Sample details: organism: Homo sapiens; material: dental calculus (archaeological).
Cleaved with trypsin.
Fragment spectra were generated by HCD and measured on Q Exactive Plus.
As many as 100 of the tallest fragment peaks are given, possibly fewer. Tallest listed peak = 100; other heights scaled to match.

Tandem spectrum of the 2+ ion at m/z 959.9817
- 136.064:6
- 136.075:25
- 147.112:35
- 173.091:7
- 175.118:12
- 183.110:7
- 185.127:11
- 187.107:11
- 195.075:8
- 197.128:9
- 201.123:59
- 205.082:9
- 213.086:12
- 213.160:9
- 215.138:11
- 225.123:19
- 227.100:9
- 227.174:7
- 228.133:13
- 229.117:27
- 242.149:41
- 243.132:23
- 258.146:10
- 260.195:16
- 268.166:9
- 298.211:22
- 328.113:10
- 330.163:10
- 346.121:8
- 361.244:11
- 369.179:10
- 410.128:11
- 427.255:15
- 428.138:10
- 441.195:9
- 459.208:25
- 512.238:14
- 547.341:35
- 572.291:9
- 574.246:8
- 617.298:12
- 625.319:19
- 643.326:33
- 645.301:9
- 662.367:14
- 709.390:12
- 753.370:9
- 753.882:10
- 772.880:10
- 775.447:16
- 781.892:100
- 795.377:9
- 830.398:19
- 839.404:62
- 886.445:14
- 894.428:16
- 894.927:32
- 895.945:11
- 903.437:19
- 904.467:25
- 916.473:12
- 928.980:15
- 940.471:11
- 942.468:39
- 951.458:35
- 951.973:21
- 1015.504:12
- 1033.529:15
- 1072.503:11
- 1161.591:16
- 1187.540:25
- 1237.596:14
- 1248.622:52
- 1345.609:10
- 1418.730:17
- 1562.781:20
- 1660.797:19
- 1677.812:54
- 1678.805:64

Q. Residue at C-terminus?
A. Lysine, i.e. K.

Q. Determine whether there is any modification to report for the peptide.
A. No modification to report.

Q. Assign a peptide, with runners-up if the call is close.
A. {"IQDGSGLSQEEIDRMIK": "almost certain, 99%"}

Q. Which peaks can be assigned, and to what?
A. 147.112 (y1) | 201.123 (internal LS) | 215.138 (internal EI-CO) | 225.123 (b2-NH3) | 229.117 (internal ID) | 242.149 (b2) | 243.132 (internal EI) | 258.146 (internal SGL) | 260.195 (y2) | 547.341 (y4) | 572.291 (y9-H2O(2+)) | 662.367 (y5) | 772.880 (y14-H2O(2+)) | 775.447 (y6) | 781.892 (y14(2+)) | 830.398 (b15(2+)) | 839.404 (y15(2+)) | 894.428 (y16-H2O(2+)) | 894.927 (y16-NH3(2+)) | 903.437 (y16(2+)) | 951.458 (precursor-NH3(2+)) | 1033.529 (y8) | 1161.591 (y9) | 1248.622 (y10) | 1418.730 (y12) | 1562.781 (y14) | 1660.797 (y15-NH3) | 1677.812 (y15) | 1678.805 (y15 isotope)